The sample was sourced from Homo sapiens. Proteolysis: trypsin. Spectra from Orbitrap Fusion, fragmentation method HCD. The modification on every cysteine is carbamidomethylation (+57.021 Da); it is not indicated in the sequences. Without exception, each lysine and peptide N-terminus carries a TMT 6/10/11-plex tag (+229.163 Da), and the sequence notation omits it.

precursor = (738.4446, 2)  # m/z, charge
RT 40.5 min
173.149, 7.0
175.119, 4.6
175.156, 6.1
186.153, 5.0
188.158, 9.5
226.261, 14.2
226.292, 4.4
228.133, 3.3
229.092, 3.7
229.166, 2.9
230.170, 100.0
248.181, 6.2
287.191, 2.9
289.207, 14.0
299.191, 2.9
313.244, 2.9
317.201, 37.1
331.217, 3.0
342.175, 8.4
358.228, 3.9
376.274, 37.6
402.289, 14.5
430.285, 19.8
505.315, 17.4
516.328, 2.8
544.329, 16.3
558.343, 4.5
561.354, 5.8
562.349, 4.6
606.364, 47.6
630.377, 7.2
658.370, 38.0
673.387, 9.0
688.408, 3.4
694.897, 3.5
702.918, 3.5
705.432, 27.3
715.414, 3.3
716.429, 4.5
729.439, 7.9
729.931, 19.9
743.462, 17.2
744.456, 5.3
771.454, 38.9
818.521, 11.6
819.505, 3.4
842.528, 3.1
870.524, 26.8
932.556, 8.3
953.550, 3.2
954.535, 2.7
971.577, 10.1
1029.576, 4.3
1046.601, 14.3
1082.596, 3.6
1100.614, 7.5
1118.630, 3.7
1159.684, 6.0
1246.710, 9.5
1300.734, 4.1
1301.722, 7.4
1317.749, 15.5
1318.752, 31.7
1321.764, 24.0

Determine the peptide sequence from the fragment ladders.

The neutral mass is 1474.875 Da for the 2+ precursor at m/z 738.4446.

y series, read from the C-terminus, beginning at water plus a proton (19.018):
y1 376.274: +357.256 = K(+229.16)
y2 505.315: +129.041 = E
y3 606.364: +101.049 = T
y4 705.432: +99.068 = V
y5 818.521: +113.089 = L/I
y6 932.556: +114.035 = N
y7 1046.601: +114.045 = N
y8 1159.684: +113.083 = L/I
Remainder from the last y ion to MH+: 316.20 = S with the terminal +229.16

b series, N-terminal end first, starting from the mass of a proton (1.007):
b1 317.201: +316.194 = S with the terminal +229.16
b2 430.285: +113.084 = L/I
b3 544.329: +114.044 = N
b4 658.370: +114.041 = N
b5 771.454: +113.084 = L/I
b6 870.524: +99.070 = V
b7 971.577: +101.053 = T
b8 1100.614: +129.037 = E
Remaining mass between the last b ion and MH+ - H2O: 357.26 = K(+229.16)

Match = SINNLVTEK, mass (calc.) = 1474.876 Da. Telling L from I takes more than these masses.

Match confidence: 0.99
Peaks accounted for: int(IN) 228.133, int(NN) 229.092, intact tag 230.170, a1 289.207, b1 317.201, int(INN) 342.175, y1 376.274, a2 402.289, b2 430.285, y2 505.315, a3 516.328, b3 544.329, y3 606.364, a4 630.377, b4 658.370, y4-17 688.408, y4 705.432, precursor-18^2 729.439, precursor-17^2 729.931, a5 743.462, b5 771.454, y5 818.521, a6 842.528, b6 870.524, y6 932.556, b7-18 953.550, b7-17 954.535, b7 971.577, y7-17 1029.576, y7 1046.601, b8-18 1082.596, b8 1100.614, y8 1159.684